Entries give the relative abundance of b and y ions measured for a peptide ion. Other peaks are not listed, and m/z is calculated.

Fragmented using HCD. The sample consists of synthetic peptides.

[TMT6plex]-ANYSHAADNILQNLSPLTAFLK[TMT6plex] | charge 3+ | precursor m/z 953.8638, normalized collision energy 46
(301.2073 100) "b1+"
(376.2757 509) "y1+"
(401.7059 999) "b5++"
(415.2502 270) "b2+"
(437.2245 639) "b6++"
(472.7430 280) "b7++"
(489.3598 270) "y2+"
(530.2565 749) "b8++"
(578.3136 330) "b3+"
(587.2780 589) "b9++"
(636.4282 190) "y3+"
(643.8200 110) "b10++"
(665.3456 829) "b4+"
(707.4653 100) "y4+"
(802.4045 200) "b5+"
(808.5130 80) "y5+"
(873.4417 90) "b6+"
(921.5970 20) "y6+"
(944.4788 20) "b7+"
(1018.6498 60) "y7+"
(1059.5057 60) "b8+"
(1105.6819 20) "y8+"
(1173.5486 60) "b9+"
(1286.6327 10) "b10+"

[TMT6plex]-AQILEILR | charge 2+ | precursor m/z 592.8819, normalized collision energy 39
(175.1190 999) "y1+"
(288.2030 89) "y2+"
(301.2073 255) "b1+"
(401.2871 300) "y3+"
(429.2659 411) "b2+"
(530.3297 44) "y4+"
(542.3500 488) "b3+"
(643.4138 67) "y5+"
(655.4340 278) "b4+"
(756.4978 100) "y6+"
(784.4766 611) "b5+"
(884.5564 67) "y7+"
(897.5607 122) "b6+"

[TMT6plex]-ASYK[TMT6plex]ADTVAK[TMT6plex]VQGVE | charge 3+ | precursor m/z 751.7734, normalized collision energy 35
(148.0604 50) "y1+"
(247.1288 10) "y2+"
(301.2073 80) "b1+"
(388.2393 40) "b2+"
(432.2089 30) "y4+"
(454.7839 70) "b4++"
(490.3025 60) "b5++"
(547.8160 999) "b6++"
(551.3027 30) "b3+"
(598.3398 150) "b7++"
(647.8740 130) "b8++"
(683.3926 100) "b9++"
(862.0215 60) "b10++"
(888.5352 50) "y6+"
(911.5557 50) "b11++"
(933.5405 30) "y13++"
(959.5723 100) "y7+"
(975.5850 70) "b12++"
(977.0565 80) "y14++"
(1004.0957 20) "b13++"
(1058.6407 30) "y8+"
(1094.6246 30) "b6+"
(1159.6884 130) "y9+"
(1294.7407 20) "b8+"
(1365.7778 20) "b9+"

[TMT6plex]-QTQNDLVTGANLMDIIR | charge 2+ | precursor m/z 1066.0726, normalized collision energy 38
(175.1190 567) "y1+"
(288.2030 134) "y2+"
(358.2288 805) "b1+"
(401.2871 999) "y3+"
(459.2765 268) "b2+"
(516.3140 149) "y4+"
(587.3350 179) "b3+"
(701.3780 224) "b4+"
(816.4049 969) "b5+"
(874.4815 75) "y7+"
(929.4890 477) "b6+"
(1002.5401 224) "y9+"
(1028.5574 328) "b7+"
(1103.5878 239) "y10+"
(1129.6051 104) "b8+"
(1202.6561 104) "y11+"
(1315.7402 239) "y12+"